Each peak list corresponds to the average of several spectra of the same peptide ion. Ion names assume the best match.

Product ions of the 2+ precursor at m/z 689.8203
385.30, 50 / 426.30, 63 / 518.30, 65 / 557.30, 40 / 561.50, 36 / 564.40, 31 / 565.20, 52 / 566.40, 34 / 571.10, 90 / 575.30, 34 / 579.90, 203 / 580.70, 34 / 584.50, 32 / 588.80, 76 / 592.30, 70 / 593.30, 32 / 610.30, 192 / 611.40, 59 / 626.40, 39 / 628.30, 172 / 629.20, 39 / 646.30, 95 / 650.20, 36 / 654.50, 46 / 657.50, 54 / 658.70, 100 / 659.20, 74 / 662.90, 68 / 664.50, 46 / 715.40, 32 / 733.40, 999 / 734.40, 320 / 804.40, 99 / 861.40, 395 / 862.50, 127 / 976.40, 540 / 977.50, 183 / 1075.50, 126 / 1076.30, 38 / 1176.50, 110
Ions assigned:
565.20  y5
733.40  y7
804.40  y8
861.40  y9
976.40  y10
1075.50  y11
1176.50  y12
588.80  y12++
518.30  b5
575.30  b6
646.30  b7
579.90  y12-H2O++
385.30  b4-H2O
557.30  b6-H2O
628.30  b7-H2O
629.20  b7-H2O 13C
734.40  y7 13C
862.50  y9 13C
977.50  y10 13C
1076.30  y11 13C
Top hit: TTTVDGAPASDTDK
Certainty: near certain
Also possible: none
Elemental formula: C55H91N15O26 | Calculated mass: 1377.6260 Da | Bond coverage: 7 of 13

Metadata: In terms of species, the sample is from Escherichia coli. Fragmentation type: CID. Low-resolution MS/MS; allow 0.5 m/z on fragment masses.